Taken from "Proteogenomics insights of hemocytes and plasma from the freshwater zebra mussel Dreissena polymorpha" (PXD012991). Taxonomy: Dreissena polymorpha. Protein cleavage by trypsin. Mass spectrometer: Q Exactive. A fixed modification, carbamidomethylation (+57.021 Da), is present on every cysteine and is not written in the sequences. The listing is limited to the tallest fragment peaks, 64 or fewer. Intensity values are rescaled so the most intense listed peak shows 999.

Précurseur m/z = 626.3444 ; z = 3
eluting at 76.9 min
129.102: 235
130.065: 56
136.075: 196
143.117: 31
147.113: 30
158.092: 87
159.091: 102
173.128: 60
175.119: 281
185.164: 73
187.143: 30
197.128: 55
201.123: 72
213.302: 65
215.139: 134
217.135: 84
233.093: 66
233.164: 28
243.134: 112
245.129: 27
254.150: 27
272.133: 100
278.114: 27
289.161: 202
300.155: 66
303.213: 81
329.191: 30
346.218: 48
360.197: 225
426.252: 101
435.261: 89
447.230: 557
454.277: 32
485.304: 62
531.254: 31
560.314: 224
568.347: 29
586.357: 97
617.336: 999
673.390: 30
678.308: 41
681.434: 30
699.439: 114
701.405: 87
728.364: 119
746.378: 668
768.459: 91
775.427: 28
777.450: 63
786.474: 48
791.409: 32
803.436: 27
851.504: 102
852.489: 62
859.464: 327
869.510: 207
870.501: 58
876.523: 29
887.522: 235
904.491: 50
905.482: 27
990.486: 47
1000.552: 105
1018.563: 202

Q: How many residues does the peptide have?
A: It contains 19 residues.

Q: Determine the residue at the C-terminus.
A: Arginine (R).

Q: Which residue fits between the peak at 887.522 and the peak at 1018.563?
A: The observed gap, 131.041, agrees with the residue mass of methionine (M), 131.040.

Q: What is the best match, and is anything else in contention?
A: SGVKLTLSTMLEGLSAGGR
Estimated confidence: 0.99

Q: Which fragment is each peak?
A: 158.09 y1-NH3 | 173.13 LS-CO internal | 175.12 y1 | 187.14 LT-CO internal | 197.13 LT-H2O internal | 201.12 LS internal | 215.14 LT internal | 217.14 ML-CO internal | 243.13 LE internal | 245.13 ML internal | 272.13 y3-NH3 | 289.16 y3 | 300.16 LEG internal | 360.20 y4 | 435.26 b9-H2O++ | 447.23 y5 | 485.30 b5 | 560.31 y6 | 568.35 b6-H2O | 586.36 b6 | 617.34 y7 | 681.43 b7-H2O | 699.44 b7 | 728.36 y8-H2O | 746.38 y8 | 768.46 b8-H2O | 786.47 b8 | 859.46 y9 | 869.51 b9-H2O | 870.50 b9-NH3 | 887.52 b9 | 1000.55 b10-H2O | 1018.56 b10

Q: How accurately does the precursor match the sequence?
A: The theoretical m/z is 626.3435, which gives an error of +1.4 ppm.

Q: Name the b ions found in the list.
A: b5, b6, b7, b8, b9 and b10.

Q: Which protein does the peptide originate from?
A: Voltage-dependent anion-selective channel protein 2 (DPMN_181893, A0A9D4DEK2), residues 252 to 270.

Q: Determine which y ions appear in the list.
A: y1, y3, y4, y5, y6, y7, y8 and y9.